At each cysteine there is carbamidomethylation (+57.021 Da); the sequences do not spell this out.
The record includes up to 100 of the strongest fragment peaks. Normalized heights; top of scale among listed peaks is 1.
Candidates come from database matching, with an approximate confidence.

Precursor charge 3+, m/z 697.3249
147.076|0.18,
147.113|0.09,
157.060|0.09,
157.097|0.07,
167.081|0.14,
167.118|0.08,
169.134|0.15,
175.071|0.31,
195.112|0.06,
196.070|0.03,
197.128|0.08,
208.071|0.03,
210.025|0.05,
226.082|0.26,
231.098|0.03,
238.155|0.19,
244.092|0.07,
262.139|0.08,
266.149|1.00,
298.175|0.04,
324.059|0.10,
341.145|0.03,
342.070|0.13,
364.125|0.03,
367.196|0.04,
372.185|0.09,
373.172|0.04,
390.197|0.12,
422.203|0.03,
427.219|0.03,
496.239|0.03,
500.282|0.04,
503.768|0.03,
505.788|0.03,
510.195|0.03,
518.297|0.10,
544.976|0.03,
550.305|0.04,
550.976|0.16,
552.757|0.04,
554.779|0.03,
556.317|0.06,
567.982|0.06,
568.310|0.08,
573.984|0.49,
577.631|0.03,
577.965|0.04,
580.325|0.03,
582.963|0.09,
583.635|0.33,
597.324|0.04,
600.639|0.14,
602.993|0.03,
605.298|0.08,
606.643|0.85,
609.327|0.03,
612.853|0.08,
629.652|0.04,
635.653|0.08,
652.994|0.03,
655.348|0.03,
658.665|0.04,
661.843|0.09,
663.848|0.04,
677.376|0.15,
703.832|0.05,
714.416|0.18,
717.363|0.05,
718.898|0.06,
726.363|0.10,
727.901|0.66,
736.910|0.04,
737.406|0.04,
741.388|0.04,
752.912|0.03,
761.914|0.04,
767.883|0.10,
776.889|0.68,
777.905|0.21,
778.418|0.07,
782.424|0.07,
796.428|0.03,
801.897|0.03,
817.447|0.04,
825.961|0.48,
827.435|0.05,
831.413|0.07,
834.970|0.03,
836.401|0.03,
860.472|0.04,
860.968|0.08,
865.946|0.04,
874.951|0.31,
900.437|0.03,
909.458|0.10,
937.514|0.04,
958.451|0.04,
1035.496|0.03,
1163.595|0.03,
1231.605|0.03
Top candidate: SSS(+79.97)PVTELTARS(+79.97)PVKQDK
Assignment confidence: very high
Competing matches: none
Molecular formula: C81H142N24O36P2
Calculated monoisotopic mass: 2088.9494 Da
Precursor error: +1.7 ppm
Bond coverage: 11 of 17
Protein match: Serine/arginine repetitive matrix protein 2 (Srrm2, Q8BTI8)
Protein's organism: Mus musculus
Order not fixed by the main ion series: P4-V5, L8-T9, A10-S12, P13-V14
Ions assigned: y1 = 147.113; y2 = 262.139; y3 = 390.197; y4 = 518.297; y6 = 714.416; y9 2+ = 554.779; y11 2+ = 661.843; y12 2+ = 726.363; y13 2+ = 776.889; y15 2+ = 874.951; y15 3+ = 583.635; y16 2+ = 958.451; b2 = 175.071; b3 = 342.070; y3-H2O = 372.185; y3-NH3 = 373.172; y4-H2O = 500.282; y9-H3PO4 2+ = 505.788; y10-H3PO4 2+ = 556.317; y11-H3PO4 2+ = 612.853; y12-H3PO4 2+ = 677.376; y12-H2O 2+ = 717.363; y13-H3PO4 2+ = 727.901; y13-H2O 2+ = 767.883; y15-H3PO4 2+ = 825.961; y16-H3PO4 2+ = 909.458; b2-H2O = 157.060; b3-H3PO4 = 244.092; b3-H2O = 324.059; b4-H3PO4 = 341.145; b15-H3PO4 2+ = 801.897; a2 = 147.076; PV-CO internal = 169.134; PV internal = 197.128; TE internal = 231.098; PVT internal = 298.175; S(+79.97)PV internal = 364.125; PVTE internal = 427.219; PVKQD internal = 568.310

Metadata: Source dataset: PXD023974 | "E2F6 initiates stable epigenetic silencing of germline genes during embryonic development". The sample under study is from Mus musculus. Conditions of this sample: strain: E14TG2a embryonic stem cells; material: nuclear extract; genotype: control (no tagged E2F6); treatment: anti-HA immunoprecipitation. The peptides were measured on Q Exactive Plus.